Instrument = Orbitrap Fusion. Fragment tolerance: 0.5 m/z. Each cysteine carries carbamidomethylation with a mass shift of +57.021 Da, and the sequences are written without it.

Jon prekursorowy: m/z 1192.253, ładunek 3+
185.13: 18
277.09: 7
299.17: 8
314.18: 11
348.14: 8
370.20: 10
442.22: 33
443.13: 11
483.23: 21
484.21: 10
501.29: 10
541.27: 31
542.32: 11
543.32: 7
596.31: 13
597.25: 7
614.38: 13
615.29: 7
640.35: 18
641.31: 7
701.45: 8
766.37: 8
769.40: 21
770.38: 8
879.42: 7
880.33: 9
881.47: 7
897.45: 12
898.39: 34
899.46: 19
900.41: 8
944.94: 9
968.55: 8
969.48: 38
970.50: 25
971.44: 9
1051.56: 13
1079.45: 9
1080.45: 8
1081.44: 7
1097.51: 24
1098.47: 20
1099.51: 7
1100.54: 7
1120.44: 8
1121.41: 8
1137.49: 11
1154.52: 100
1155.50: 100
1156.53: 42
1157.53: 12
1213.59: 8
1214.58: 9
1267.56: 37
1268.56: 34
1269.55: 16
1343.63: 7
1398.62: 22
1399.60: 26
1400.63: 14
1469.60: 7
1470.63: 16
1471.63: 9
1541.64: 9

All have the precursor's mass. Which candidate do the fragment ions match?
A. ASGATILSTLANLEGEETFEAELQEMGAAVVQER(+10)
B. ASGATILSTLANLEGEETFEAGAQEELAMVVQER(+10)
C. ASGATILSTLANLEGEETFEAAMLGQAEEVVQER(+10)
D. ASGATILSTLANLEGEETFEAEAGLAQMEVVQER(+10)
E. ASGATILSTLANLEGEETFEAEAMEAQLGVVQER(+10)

C = ASGATILSTLANLEGEETFEAAMLGQAEEVVQER(+10). Matched b and y ions stand at 14 for A, 13 for B, 19 for C, 16 for D and 13 for E.

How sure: confident, 99%
Peak identities:
185.13,y1
314.18,y2
370.20,b5-18
442.22,y3
443.13,y3+i
483.23,b6-18
501.29,b6
541.27,y4
542.32,y4+i
596.31,b7-18
614.38,b7
615.29,b7+i
640.35,y5
641.31,y5+i
701.45,b8
769.40,y6
770.38,y6+i
880.33,y7-18 or b18^2
897.45,b10-18
898.39,y7
899.46,y7+i
944.94,b19-18^2 or b19-17^2
968.55,b11-18
969.48,y8
970.50,y8+i
1079.45,y19-18^2 or y9-18
1097.51,y9
1098.47,y9+i
1137.49,y10-17
1154.52,y10
1213.59,b13
1267.56,y11
1268.56,y11+i
1398.62,y12
1399.60,b15
1400.63,b15+i
1469.60,y13